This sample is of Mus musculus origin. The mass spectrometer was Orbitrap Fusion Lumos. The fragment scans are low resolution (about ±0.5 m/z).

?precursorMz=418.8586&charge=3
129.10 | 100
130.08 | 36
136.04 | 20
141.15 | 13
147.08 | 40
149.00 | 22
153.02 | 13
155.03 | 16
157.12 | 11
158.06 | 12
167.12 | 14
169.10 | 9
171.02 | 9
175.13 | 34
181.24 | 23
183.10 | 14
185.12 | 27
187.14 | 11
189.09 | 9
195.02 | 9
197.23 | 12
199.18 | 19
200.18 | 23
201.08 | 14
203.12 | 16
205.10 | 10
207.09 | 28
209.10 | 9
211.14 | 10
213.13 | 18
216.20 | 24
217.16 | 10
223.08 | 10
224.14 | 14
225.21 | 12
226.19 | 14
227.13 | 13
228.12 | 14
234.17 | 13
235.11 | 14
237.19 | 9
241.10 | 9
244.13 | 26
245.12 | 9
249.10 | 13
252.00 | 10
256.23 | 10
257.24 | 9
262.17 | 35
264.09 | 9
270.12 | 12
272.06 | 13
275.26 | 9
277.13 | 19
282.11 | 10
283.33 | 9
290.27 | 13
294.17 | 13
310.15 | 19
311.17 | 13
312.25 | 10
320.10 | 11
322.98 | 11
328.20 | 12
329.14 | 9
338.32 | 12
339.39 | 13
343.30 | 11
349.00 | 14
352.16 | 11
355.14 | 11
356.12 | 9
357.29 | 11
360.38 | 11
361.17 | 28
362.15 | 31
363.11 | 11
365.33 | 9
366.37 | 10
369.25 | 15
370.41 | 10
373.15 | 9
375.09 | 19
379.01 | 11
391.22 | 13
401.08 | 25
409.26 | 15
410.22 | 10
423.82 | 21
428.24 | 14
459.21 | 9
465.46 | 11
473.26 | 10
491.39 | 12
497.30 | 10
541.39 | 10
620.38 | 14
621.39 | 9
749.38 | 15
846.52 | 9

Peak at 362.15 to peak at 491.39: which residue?
Gap: 129.24 | Match: glutamate (E) | Residue mass: 129.04

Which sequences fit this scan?
NLT(ph)PEEESKK
Certainty: 99%

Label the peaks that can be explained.
  129.10 y1-H2O
  147.08 y1
  362.15 y3
  200.18 a2
  423.82 y7^2+
  749.38 y6
  409.26 b3
  228.12 b2
  620.38 y5
  491.39 y4
  363.11 y3 isotope
  275.26 y2
  846.52 y7

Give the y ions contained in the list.
y1, y2, y3, y4, y5, y6 and y7.